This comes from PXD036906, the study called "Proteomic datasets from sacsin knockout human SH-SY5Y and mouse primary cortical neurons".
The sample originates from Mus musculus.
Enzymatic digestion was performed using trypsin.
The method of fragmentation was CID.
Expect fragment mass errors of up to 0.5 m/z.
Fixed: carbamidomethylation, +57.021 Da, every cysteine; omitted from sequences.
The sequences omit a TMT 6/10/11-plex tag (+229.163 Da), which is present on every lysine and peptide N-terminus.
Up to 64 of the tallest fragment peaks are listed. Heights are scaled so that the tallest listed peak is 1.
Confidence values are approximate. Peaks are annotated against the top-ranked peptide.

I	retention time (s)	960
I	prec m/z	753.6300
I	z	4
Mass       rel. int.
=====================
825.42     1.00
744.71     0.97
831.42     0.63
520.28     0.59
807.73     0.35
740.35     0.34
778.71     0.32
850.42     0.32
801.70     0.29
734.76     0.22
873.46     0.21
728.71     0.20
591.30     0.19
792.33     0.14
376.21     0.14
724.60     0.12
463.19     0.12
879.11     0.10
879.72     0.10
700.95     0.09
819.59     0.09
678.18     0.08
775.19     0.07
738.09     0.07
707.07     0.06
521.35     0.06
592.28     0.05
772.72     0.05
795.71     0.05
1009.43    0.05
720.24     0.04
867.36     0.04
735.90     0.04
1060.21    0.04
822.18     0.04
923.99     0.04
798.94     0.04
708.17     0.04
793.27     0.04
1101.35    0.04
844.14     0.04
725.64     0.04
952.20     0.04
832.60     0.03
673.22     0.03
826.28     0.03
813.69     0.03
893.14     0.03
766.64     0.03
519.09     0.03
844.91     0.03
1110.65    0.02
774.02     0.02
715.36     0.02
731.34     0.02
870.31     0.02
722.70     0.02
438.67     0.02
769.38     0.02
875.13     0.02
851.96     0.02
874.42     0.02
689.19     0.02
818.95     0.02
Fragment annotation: 376.21 = y1 +K, 463.19 = y2 +S, 520.28 = y3 +G, 591.30 = y4 +A, 678.18 = y5 +S, 792.33 = y6 +N, 700.95 = b8 2+, 744.71 = b9 2+ +S, 923.99 = b13 2+, 1009.43 = b15 2+ +GN, 1110.65 = b17 2+ +TT, 778.71 = b18 3+ +N, 807.73 = b19 3+ +S, 831.42 = b20 3+ +A, 850.42 = b21 3+ +G, 875.13 = b13-H3PO4 2+, 801.70 = b10 2+ or b19-H2O 3+, 521.35 = y3 isotope, 592.28 = y4 isotope, 793.27 = y6 isotope
Sequences that fit:
1. RKNSTSS[+79.9663]TSNSSAGNTTNSAGSK: 25%
2. RKNSTS[+79.9663]STSNSSAGNTTNSAGSK: 20%
3. RKNSTSST[+79.9663]SNSSAGNTTNSAGSK: 15%
4. RKNSTSSTS[+79.9663]NSSAGNTTNSAGSK: 10%
The peaks do not settle the modification site.
Neutral mass: 3010.491 Da